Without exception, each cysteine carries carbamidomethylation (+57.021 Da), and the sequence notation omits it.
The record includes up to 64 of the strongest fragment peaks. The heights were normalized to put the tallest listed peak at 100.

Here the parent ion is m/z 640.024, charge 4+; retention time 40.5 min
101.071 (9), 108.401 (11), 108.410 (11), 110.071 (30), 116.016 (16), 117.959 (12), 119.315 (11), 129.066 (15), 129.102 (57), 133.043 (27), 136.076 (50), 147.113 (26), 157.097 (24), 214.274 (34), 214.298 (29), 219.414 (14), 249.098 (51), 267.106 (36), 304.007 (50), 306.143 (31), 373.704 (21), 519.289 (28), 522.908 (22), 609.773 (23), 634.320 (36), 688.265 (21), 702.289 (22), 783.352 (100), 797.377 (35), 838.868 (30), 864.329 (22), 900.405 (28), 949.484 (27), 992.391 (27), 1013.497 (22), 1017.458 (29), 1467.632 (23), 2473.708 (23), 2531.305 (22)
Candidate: KDQTCCAQPSYNSGYYDESRK
How sure: 0.90
Modified residues: only the fixed ones; Formula: C105H157N31O40S2; Calculated monoisotopic mass: 2556.0646 Da; Share of listed intensity explained: 45%; Organism: Helicobacter cinaedi; Observed mass: 2556.067 Da
Fragment matches: {"147.113": "y1 +K", "519.289": "y4 +ESR", "634.320": "y5 +D", "797.377": "y6 +Y", "1017.458": "y8 +GY", "609.773": "y10 2+ +NS", "783.352": "y13 2+ +PSY", "864.329": "b7", "992.391": "b8 +Q", "129.102": "y1-H2O", "838.868": "y14-NH3 2+", "101.071": "imm. Q", "133.043": "imm. C(cam)", "136.076": "imm. Y"}

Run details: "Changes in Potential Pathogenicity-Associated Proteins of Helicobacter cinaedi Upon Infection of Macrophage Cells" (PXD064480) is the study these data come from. Sample: Helicobacter cinaedi CCUG 18818 = ATCC BAA-847. Proteins were proteolysed with trypsin. Spectrometer: Q Exactive HF.